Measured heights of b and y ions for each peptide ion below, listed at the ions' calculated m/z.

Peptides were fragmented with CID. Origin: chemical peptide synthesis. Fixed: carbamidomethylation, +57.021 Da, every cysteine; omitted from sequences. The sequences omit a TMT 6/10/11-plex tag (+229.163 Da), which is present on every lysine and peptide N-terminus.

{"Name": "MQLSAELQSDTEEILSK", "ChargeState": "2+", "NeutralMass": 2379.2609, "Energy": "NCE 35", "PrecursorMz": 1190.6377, "mzs": [361.211,376.276,463.308,489.269,576.392,602.353,689.385,760.422,818.518,846.449,889.465,946.507,947.561,1002.549,1048.609,1130.608,1163.636,1217.640,1250.668,1332.667,1378.726,1433.714,1491.810,1562.757,1620.853,1691.800,1778.922,1804.884,1892.006,1917.968], "intensities": [8.0,14.0,36.0,42.0,41.0,36.0,69.0,33.0,30.0,1.0,100.0,1.0,13.0,65.0,88.0,62.0,21.0,13.0,67.0,78.0,40.0,7.0,60.0,24.0,29.0,55.0,39.0,34.0,13.0,31.0], "ann": ["b1","y1","y2","b2","y3","b3","b4","b5","y5","y13²⁺","b6","y15²⁺","y6","b7","y7","b8","y8","b9","y9","b10","y10","b11","y11","b12","y12","b13","y14","b14","y15","b15"]}

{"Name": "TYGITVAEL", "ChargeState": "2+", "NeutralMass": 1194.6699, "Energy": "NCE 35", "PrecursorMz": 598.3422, "mzs": [261.145,332.182,431.250,494.281,532.298,664.387,765.434,864.503,865.467,935.540,1064.583], "intensities": [5.0,9.0,4.0,2.0,100.0,15.0,10.0,33.0,12.0,23.0,5.0], "ann": ["y2","y3","y4","b2","y5","b4","b5","b6","y8","b7","b8"]}

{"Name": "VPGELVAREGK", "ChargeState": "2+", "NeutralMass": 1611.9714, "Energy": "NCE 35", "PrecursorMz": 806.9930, "mzs": [329.239,376.276,433.297,483.313,501.319,562.340,590.848,612.355,619.359,642.877,718.441,725.440,789.478,824.508,888.546,895.545,1001.630,1051.646,1130.673,1180.689,1187.695,1237.710,1284.747], "intensities": [31.0,5.0,5.0,1.0,4.0,4.0,2.0,6.0,1.0,51.0,3.0,2.0,8.0,2.0,2.0,1.0,9.0,2.0,4.0,6.0,1.0,1.0,100.0], "ann": ["b1","y1","y2","b3","y7²⁺","y3","b9²⁺","b4","b10²⁺","y10²⁺","y4","b5","y5","b6","y6","b7","y7","b8","y8","b9","y9","b10","y10"]}